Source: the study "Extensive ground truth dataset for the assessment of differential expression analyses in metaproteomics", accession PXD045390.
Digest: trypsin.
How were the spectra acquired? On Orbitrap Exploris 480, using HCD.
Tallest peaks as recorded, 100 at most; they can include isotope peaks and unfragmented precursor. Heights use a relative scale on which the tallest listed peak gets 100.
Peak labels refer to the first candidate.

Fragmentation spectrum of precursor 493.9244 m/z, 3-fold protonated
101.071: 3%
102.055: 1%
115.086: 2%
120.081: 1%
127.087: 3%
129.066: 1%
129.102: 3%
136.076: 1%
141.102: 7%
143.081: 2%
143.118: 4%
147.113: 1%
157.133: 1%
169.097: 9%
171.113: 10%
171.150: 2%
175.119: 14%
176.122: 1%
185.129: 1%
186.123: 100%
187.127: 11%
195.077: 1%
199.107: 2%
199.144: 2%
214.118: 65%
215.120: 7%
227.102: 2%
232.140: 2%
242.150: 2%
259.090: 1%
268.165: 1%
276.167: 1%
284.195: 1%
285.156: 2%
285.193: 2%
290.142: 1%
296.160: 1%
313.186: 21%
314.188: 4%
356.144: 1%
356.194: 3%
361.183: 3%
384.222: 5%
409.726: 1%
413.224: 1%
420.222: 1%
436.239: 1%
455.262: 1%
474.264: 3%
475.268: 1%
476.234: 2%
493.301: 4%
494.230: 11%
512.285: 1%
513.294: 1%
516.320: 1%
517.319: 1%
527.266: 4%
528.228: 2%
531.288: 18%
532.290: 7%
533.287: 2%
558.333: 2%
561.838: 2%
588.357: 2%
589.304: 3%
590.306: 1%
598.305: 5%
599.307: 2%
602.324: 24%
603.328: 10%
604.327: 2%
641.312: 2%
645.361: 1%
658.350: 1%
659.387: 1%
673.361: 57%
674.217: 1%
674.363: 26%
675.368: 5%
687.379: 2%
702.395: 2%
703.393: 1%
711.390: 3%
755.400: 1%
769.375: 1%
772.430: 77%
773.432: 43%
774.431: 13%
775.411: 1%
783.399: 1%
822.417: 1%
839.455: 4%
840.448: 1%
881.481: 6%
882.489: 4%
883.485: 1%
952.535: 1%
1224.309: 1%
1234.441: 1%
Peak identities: y1 (175.119), y2 (276.167), y3 (413.224), y4 (527.266), y5 (598.305), y6 (711.390), y6 2+ (356.194), y7 (839.455), y7 2+ (420.222), y8 (952.535), y9 2+ (512.285), b2 (199.107), b5 (528.228), b6 (641.312), b7 (769.375), y7-NH3 (822.417), a2 (171.113), immonium Q (101.071), immonium E (102.055), y1 iso1 (176.122), y5 iso1 (599.307)
Plausible peptides:
#1 TPEEAIQLANHTR	0.90
Modifications: none | Formula: C62H102N20O22 | Bond coverage: 10 of 12 | Precursor neutral mass: 1478.751 Da
Likely co-fragmented peptide: NVVAAGLADR, 2+, precursor 493.27. Ions: b2 (214.118), b3 (313.186), y3 (361.183), b4 (384.222), b5 (455.262), y4 (474.264), y5 (531.288), y6 (602.324), y7 (673.361), y8 (772.430)